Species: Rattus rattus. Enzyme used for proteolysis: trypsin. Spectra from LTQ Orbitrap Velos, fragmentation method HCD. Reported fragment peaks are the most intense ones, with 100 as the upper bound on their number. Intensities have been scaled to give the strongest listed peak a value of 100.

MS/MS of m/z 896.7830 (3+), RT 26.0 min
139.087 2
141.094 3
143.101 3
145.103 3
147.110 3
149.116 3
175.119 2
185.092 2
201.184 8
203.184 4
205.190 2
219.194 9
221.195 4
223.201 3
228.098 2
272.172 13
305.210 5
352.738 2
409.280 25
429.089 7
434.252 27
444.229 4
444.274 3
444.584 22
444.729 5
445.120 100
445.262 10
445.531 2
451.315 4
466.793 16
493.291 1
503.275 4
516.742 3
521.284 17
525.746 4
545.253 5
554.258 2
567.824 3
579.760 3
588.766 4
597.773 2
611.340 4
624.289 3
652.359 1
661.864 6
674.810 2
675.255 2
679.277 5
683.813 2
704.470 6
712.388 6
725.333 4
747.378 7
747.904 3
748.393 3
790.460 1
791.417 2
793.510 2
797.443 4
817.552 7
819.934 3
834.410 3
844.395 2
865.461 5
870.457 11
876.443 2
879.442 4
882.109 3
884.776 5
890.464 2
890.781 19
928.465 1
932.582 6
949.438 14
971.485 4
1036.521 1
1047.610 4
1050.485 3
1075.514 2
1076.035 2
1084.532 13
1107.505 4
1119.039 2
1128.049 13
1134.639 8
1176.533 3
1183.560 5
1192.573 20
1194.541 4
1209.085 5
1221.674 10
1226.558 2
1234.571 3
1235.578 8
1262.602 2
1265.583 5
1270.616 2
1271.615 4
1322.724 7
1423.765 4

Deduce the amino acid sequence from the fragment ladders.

A precursor at m/z 896.7830 with charge 3+ means a neutral mass of 2687.327 Da.

y series, C-terminal residue first, counted from water plus a proton (19.018):
y1 175.119: +156.101 = R
y2 272.172: +97.053 = P
y3 704.470: +432.298 = K(+304.21)
y4 817.552: +113.082 = L/I
y5 932.582: +115.030 = D
y6 1047.610: +115.028 = D
y7 1134.639: +87.029 = S
y8 1221.674: +87.035 = S
y9 1322.724: +101.050 = T
y10 1423.765: +101.041 = T
Beyond the last y ion, up to the whole peptide (MH+): 1264.57 = an open gap

We read the b series from the N-terminus, starting from a proton (1.007):
b1 434.252: +433.245 = E with the terminal +304.21
b2 521.284: +87.032 = S
b4 747.378: +226.094 = possibly E + P (order not shown)
b5 834.410: +87.032 = S
b6 949.438: +115.028 = D
b7 1050.485: +101.047 = T
b8 1107.505: +57.020 = G
b9 1194.541: +87.036 = S
b10 1265.583: +71.042 = A

These singly charged ions give only part of the sequence: (itraq8)-ES<226.094>SDTGSATTSSDDLK(itraq8)PR. Any L could be I.

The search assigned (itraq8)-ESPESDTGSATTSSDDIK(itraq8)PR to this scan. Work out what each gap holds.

226.094 = PE (calculated 226.095)
The peptide's calculated mass is 2687.335 Da.

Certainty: almost certain, 99%
What each peak is:
  175.119 y_1
  185.092 internal SP
  272.172 y_2
  305.210 whole tag
  352.738 y_3²⁺
  409.280 y_4²⁺
  434.252 b_1
  466.793 y_5²⁺
  493.291 a_2
  503.275 b_2-H2O
  521.284 b_2
  567.824 y_7²⁺
  611.340 y_8²⁺
  661.864 y_9²⁺
  704.470 y_3
  712.388 y_10²⁺
  747.378 b_4
  747.904 y_11²⁺
  748.393 y_11²⁺ isotope
  791.417 y_12²⁺
  817.552 y_4
  819.934 y_13²⁺
  834.410 b_5
  870.457 y_14²⁺
  890.781 parent-H2O³⁺
  932.582 y_5
  949.438 b_6
  971.485 y_16²⁺
  1047.610 y_6
  1050.485 b_7
  1075.514 y_18-H2O²⁺
  1084.532 y_18²⁺
  1107.505 b_8
  1119.039 y_19-H2O²⁺
  1128.049 y_19²⁺
  1134.639 y_7
  1176.533 b_9-H2O
  1194.541 b_9
  1209.085 b_18²⁺
  1221.674 y_8
  1265.583 b_10
  1322.724 y_9
  1423.765 y_10